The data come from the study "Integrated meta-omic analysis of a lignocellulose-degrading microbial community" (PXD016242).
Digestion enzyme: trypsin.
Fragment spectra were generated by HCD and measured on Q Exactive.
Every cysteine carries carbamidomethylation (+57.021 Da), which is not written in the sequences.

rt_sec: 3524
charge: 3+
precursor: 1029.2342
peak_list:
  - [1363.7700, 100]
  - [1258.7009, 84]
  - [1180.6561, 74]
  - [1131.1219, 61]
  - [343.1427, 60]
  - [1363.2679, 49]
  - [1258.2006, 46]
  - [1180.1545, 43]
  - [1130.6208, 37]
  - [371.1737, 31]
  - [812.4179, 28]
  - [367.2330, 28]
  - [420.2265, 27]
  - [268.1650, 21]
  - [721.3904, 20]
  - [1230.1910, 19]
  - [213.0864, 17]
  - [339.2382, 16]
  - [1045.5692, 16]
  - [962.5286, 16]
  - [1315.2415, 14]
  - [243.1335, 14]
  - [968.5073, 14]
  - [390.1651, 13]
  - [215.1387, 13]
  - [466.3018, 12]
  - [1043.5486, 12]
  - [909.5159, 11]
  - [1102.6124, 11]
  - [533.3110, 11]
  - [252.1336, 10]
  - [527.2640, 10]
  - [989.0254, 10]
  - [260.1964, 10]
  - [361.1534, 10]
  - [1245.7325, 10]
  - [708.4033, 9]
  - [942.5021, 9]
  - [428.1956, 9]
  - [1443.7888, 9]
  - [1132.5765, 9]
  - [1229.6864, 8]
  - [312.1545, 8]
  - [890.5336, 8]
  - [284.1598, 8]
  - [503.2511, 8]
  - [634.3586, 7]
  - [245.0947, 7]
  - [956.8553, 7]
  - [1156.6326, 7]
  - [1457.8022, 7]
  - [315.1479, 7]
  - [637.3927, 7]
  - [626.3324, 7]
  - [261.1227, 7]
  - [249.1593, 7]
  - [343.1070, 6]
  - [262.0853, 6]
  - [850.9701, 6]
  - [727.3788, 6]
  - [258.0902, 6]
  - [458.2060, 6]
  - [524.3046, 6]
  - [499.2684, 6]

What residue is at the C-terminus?
K, that is, lysine.

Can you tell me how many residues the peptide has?
A total of 28 residues.

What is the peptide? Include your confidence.
VTCPIGVVGIIFESRPDALVQISTLCLK
Estimated probability: 99%
Not ruled out: none close

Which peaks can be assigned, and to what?
260.20 y2+ | 420.23 y3+ | 533.31 y4+ | 634.36 y5+ | 721.39 y6+ | 962.53 y8+ | 1245.73 y11+ | 1457.80 y13+ | 850.97 y15++ | 989.03 y17++ | 1045.57 y18++ | 1130.62 y20++ | 1180.15 y21++ | 1229.69 y22++ | 1258.20 y23++ | 1363.27 y25++ | 361.15 b3+ | 458.21 b4+ | 727.38 b7+ | 343.14 b3-H2O+ | 268.17 int PIG | 367.23 int PIGV | 371.17 int CPI | 428.20 int CPIG | 466.30 int PIGVV | 1131.12 y20++ isotope | 1180.66 y21++ isotope | 1230.19 y22++ isotope | 1258.70 y23++ isotope | 1363.77 y25++ isotope

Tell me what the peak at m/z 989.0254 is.
Ion y17++ is the peak at m/z 989.0254: the last 17 residues (FESRPDALVQISTLCLK), charge 2+.